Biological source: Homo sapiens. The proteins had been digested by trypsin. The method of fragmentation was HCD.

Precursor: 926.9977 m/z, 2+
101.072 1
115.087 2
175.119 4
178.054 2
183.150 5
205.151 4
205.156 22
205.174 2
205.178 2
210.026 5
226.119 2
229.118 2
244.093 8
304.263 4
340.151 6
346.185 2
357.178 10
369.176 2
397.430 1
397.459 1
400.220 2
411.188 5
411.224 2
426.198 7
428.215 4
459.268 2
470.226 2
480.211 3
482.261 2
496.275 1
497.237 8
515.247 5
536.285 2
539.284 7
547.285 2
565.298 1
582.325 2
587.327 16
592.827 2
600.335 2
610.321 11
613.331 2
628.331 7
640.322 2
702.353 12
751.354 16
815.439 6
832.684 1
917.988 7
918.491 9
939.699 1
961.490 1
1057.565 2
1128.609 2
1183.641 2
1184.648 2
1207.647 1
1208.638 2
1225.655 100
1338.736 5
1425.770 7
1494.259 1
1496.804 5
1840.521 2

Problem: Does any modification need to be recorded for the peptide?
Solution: Yes. Reportable: deamidation on N12.

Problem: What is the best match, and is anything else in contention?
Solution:
1. QDLASLPAELIN[Deamidated]QIGNR, probability 0.98

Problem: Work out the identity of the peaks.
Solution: 101.072 -> a1; 175.119 -> y1; 229.118 -> internal DL; 244.093 -> b2; 340.151 -> b3-NH3; 346.185 -> y3; 357.178 -> b3; 400.220 -> a4; 411.188 -> b4-NH3; 411.224 -> internal LPAE; 428.215 -> b4; 459.268 -> y4; 497.237 -> b5-H2O; 515.247 -> b5; 587.327 -> y5; 600.335 -> a6; 610.321 -> b6-H2O; 613.331 -> y11++; 628.331 -> b6; 702.353 -> y6; 815.439 -> y7; 917.988 -> precursor-H2O++; 918.491 -> precursor-H2O++ iso1; 1057.565 -> y9; 1128.609 -> y10; 1207.647 -> y11-H2O; 1208.638 -> y11-NH3; 1225.655 -> y11; 1338.736 -> y12; 1425.770 -> y13; 1496.804 -> y14

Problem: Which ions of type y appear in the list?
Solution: y1, y3, y4, y5, y6, y7, y9, y10, y11, y12, y13 and y14.